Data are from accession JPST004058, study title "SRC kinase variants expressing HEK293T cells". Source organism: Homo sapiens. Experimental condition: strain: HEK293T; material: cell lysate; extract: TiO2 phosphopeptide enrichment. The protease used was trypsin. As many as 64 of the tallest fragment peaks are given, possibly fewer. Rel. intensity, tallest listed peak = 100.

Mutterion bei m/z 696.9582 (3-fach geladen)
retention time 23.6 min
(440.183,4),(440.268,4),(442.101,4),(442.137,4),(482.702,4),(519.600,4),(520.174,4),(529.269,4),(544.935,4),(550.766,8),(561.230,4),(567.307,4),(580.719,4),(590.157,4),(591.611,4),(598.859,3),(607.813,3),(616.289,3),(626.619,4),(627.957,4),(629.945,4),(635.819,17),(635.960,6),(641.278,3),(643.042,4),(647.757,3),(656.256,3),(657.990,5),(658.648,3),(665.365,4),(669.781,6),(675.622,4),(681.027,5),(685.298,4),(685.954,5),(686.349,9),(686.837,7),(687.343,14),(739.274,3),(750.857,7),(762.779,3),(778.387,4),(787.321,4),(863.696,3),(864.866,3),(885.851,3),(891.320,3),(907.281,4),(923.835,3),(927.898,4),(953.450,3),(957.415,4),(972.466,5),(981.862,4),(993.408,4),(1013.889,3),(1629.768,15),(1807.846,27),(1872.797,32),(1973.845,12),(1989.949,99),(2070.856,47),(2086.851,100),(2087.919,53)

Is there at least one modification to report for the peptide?
Yes, modified as follows: phosphorylation on Y3.

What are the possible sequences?
DTY(+79.97)EETGLQGHPSQFSGR - 95%

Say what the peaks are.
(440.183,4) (?),(440.268,4) (?),(442.101,4) (b3-H2O+),(442.137,4) (?),(482.702,4) (?),(519.600,4) (?),(520.174,4) (?),(529.269,4) (?),(544.935,4) (?),(550.766,8) (y10++),(561.230,4) (?),(567.307,4) (?),(580.719,4) (?),(590.157,4) (?),(591.611,4) (?),(598.859,3) (?),(607.813,3) (?),(616.289,3) (?),(626.619,4) (?),(627.957,4) (?),(629.945,4) (?),(635.819,17) (y12++),(635.960,6) (?),(641.278,3) (?),(643.042,4) (?),(647.757,3) (?),(656.256,3) (b11++),(657.990,5) (?),(658.648,3) (?),(665.365,4) (?),(669.781,6) (?),(675.622,4) (?),(681.027,5) (?),(685.298,4) (?),(685.954,5) (?),(686.349,9) (y13++),(686.837,7) (?),(687.343,14) (?),(739.274,3) (?),(750.857,7) (y14++),(762.779,3) (?),(778.387,4) (y7+),(787.321,4) (?),(863.696,3) (?),(864.866,3) (?),(885.851,3) (b15++),(891.320,3) (?),(907.281,4) (?),(923.835,3) (?),(927.898,4) (y16-H2O++),(953.450,3) (?),(957.415,4) (?),(972.466,5) (y9+),(981.862,4) (?),(993.408,4) (?),(1013.889,3) (?),(1629.768,15) (y15+),(1807.846,27) (?),(1872.797,32) (y16+),(1973.845,12) (y17+),(1989.949,99) (?),(2070.856,47) (?),(2086.851,100) (?),(2087.919,53) (?)